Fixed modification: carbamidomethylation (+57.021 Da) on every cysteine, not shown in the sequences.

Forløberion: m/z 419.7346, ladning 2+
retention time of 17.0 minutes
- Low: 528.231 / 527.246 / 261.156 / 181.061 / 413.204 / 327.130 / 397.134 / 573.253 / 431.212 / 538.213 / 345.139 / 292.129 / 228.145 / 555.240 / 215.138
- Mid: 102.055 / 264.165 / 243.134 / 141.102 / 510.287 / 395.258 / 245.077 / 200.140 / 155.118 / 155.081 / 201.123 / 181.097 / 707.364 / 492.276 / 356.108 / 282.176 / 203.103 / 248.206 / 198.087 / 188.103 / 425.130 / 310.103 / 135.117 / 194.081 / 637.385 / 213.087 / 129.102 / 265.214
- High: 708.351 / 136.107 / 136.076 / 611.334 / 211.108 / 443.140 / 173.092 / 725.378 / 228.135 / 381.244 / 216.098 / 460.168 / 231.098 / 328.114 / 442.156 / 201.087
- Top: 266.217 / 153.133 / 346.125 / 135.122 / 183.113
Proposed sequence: LNTEDIK(+6.02) - 0.99
Molecular formula: C29[13C]6H61N9O14
Monoisotopic mass: 837.4539 Da
Error: +0.9 ppm
Protein: ATP-citrate synthase (Acly, Q91V92)
Protein positions: 160-166
Neutral mass: 837.455 Da
Residues whose order the peaks leave open: none
Explained peaks: 102.055 = Imm-E, 135.122 = y1-H2O+, 136.107 = y1-NH3+, 153.133 = y1+, 188.103 = internal NT-CO, 198.087 = internal NT-H2O, 200.140 = a2+, 203.103 = internal TE-CO, 211.108 = b2-NH3+, 213.087 = internal TE-H2O, 216.098 = internal NT, 228.135 = b2+, 231.098 = internal TE, 245.077 = internal ED, 248.206 = y2-H2O+, 266.217 = y2+, 327.130 = internal NTE-H2O, 328.114 = internal TED-H2O, 345.139 = internal NTE, 346.125 = internal TED, 381.244 = y3+, 460.168 = internal NTED, 492.276 = y4-H2O+, 510.287 = y4+, 555.240 = b5-H2O+, 573.253 = b5+, 611.334 = y5+, 707.364 = y6-H2O+, 708.351 = y6-NH3+, 725.378 = y6+

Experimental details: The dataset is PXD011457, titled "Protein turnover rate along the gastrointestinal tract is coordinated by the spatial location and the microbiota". The biological source of the sample is Mus musculus. Experimental condition: treatment: germ-free. Protease for the digest: trypsin. Spectra were acquired by HCD fragmentation.